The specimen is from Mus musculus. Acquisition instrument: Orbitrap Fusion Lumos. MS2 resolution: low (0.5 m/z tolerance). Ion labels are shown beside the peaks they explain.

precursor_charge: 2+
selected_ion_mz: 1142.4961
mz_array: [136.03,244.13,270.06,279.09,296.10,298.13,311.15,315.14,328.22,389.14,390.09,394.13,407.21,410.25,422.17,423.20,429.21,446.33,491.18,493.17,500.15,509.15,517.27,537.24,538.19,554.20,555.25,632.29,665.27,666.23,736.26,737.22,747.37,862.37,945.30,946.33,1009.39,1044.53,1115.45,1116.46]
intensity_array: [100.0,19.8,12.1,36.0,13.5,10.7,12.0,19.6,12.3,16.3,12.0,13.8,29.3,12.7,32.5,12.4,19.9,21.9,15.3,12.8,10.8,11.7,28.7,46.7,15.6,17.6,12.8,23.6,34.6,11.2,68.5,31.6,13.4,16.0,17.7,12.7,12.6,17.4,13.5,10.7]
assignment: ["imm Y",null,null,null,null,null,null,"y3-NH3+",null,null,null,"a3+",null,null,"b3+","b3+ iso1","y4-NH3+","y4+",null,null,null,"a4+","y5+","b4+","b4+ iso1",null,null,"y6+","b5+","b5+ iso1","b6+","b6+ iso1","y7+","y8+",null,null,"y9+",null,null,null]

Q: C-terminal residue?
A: The residue is lysine (K).

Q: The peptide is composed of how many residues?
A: 20 amino acid residues.

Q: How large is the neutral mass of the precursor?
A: 2282.978 Da, obtained as 2 × (m/z − 1.00728).

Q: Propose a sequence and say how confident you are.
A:
* [Ammonia-loss]-QFYDQALQQAVM[Oxidation]DDDANNAK	0.99